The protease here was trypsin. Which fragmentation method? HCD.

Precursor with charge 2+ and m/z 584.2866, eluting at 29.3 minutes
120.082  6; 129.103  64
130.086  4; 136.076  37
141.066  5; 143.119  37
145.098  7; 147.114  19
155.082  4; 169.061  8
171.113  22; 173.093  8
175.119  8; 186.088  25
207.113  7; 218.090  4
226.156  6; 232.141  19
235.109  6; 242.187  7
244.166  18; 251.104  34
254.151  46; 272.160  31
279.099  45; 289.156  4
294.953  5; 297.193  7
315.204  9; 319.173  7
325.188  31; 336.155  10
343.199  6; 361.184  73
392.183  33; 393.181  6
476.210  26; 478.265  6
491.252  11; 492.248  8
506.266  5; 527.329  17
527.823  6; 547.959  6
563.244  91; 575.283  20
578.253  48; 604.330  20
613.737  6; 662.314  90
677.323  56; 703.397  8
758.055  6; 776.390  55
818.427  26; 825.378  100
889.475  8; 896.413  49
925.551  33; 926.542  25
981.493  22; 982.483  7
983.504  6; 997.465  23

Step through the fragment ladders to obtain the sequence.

A precursor at m/z 584.2866 with charge 2+ means a neutral mass of 1166.559 Da.

y series | from C-terminus | start H2O + H+ (19.018):
y1 175.119: +156.101 = R
y2 232.141: +57.022 = G
y3 361.184: +129.043 = E
y4 476.210: +115.026 = tentatively D
y5 563.244: +87.034 = S
y6 662.314: +99.070 = V
y7 825.378: +163.064 = Y
y8 896.413: +71.035 = A
y9 997.465: +101.052 = T
How far from the last y ion to MH+? 170.10 = maybe A + V, or G + L/I; order not shown

Starting from a proton (1.007), the b series reads from the N-terminus:
b2 171.113: +170.106 = maybe A + V, or G + L/I; order not shown
b3 272.160: +101.047 = T
b4 343.199: +71.039 = A
b5 506.266: +163.067 = Y

That gives [170.106]TAYVS[115.026]EGR; these steps do not settle the rest.

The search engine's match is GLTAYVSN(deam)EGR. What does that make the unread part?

Gap 170.106 -> GL (170.106)
Gap 115.026 -> N(deam) (115.027)
The peptide's calculated mass is 1166.557 Da.

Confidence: 0.99
Marked peaks: y7 825.378, y5 563.244, y6 662.314, y3 361.184, y8 896.413, b3-H2O 254.151, immonium Y 136.076, a2 143.119, b4-H2O 325.188, b3 272.160, y4 476.210, y9 997.465, b2 171.113, p-H2O++ 575.283, y2 232.141, a3 244.166, int. TAY 336.155, a4 315.204, y1 175.119, int. TA 173.093, int. TA-CO 145.098, int. AY-CO 207.113, b4 343.199, a5 478.265, int. AY 235.109, b5 506.266, int. TA-H2O 155.082